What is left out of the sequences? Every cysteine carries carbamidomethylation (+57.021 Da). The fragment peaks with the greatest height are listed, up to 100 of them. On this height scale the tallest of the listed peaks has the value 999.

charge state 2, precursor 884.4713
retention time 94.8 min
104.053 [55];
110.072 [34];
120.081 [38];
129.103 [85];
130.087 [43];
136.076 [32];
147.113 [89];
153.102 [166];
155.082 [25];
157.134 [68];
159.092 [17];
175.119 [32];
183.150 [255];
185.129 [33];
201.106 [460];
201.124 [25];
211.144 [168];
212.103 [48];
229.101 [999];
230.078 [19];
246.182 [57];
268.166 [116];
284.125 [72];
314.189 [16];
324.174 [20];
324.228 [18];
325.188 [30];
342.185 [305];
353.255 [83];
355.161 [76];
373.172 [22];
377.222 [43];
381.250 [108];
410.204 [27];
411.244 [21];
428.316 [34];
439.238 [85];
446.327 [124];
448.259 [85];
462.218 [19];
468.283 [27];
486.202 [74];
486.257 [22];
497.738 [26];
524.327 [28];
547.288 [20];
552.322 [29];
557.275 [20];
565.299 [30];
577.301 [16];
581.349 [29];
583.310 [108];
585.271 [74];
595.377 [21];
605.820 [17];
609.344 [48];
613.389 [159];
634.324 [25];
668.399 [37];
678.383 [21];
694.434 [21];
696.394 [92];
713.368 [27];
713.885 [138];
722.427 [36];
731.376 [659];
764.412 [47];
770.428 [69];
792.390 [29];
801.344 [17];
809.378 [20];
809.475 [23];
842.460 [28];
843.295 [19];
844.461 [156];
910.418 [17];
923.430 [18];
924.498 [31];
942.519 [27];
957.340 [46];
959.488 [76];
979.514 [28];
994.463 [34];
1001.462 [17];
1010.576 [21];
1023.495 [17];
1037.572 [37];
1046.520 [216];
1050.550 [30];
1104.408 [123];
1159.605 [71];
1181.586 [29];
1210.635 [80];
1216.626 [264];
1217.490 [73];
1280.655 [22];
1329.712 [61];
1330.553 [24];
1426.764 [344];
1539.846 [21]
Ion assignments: [(147.11, "y1"), (246.18, "y2"), (377.22, "y3"), (448.26, "y4"), (577.30, "y5"), (634.32, "y6"), (731.38, "y7"), (844.46, "y8"), (959.49, "y9"), (1046.52, "y10"), (1159.61, "y11"), (1216.63, "y12"), (1329.71, "y13"), (1426.76, "y14"), (713.89, "y14^2"), (1539.85, "y15"), (770.43, "y15^2"), (229.10, "b2"), (342.19, "b3"), (439.24, "b4"), (552.32, "b5"), (609.34, "b6"), (722.43, "b7"), (1037.57, "b10"), (129.10, "y1-H2O"), (130.09, "y1-NH3"), (713.37, "y7-H2O"), (324.17, "b3-H2O"), (201.11, "a2"), (314.19, "a3"), (411.24, "a4"), (524.33, "a5"), (581.35, "a6"), (694.43, "a7"), (155.08, "int. PG"), (183.15, "int. LP-CO"), (201.12, "int. LS"), (211.14, "int. LP"), (268.17, "int. PIG"), (284.13, "int. PGE"), (324.23, "int. LPI"), (355.16, "int. PGEA"), (373.17, "int. GLSD"), (381.25, "int. LPIG"), (468.28, "int. PIGLS"), (486.20, "int. PGEAM"), (583.31, "int. PIGLSD"), (585.27, "int. PGEAMV"), (104.05, "immonium M")]
Proposed sequence: PMLPIGLSDIPGEAMVK
Assignment confidence: near certain, 99%
Not ruled out: nothing close
Chemical formula: C79H134N18O23S2
Precursor mass error: -1.7 ppm
Share of listed intensity explained: 74%
Backbone bonds with an ion: 15 of 16
Taxon: Homo sapiens

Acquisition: Source species: Homo sapiens. Recorded for this sample: material: bladder tissue; method: LC-MS/MS, Q Exactive HF. Fragmentation = HCD.